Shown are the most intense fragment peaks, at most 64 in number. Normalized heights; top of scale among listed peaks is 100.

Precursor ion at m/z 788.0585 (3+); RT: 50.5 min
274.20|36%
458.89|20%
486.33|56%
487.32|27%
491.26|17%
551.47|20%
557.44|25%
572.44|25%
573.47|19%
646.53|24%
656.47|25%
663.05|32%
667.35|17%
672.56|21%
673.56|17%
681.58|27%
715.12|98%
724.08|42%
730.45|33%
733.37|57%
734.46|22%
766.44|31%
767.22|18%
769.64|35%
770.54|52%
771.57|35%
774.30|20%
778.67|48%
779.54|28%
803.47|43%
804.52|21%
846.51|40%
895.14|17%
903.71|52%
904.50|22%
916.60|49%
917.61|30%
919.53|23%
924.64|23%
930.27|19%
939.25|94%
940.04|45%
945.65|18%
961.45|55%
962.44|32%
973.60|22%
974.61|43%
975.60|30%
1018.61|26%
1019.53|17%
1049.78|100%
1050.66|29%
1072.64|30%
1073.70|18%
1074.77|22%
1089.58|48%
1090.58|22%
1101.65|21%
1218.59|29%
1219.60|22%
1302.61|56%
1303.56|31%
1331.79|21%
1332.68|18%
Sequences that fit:
- TYGYAYDKQENIIM[+15.9949]VAPLEK 99%
Modifications: oxidation on M14; Elemental formula: C107H164N24O34S; Precursor error: -1.1 ppm; Cleavages seen: 8 of 19; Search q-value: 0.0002; Residues the ladder does not order: T1-Y2, G3-E10, P17-K20
Peak labels:
  1049.78 y18(2+)
  939.25 b16(2+)
  486.33 y4
  903.71 b15(2+)
  916.60 y8
  803.47 y7
  724.08 b12(2+)
  917.61 y8 M+1
  1072.64 b9-H2O
  656.47 y6
  572.44 y10(2+)
  557.44 y5
  804.52 y7 M+1
  458.89 y8(2+)
  1073.70 b9-H2O M+1
  667.35 b11(2+)

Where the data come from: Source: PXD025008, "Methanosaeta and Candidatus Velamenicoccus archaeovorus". Recorded for this sample: run type: fraction series; organism: Methanosaeta and Candidatus Velamenicoccus archaeovorus (enrichment culture); material: cells; medium: methanogenic medium with limonene as carbon source; extract: 10 000 S pellet (10kS cells); fraction: gel slice 04. The proteins underwent trypsin digestion. Recorded with CID fragmentation (instrument: LTQ Orbitrap Velos). Expect fragment mass errors of up to 0.5 m/z.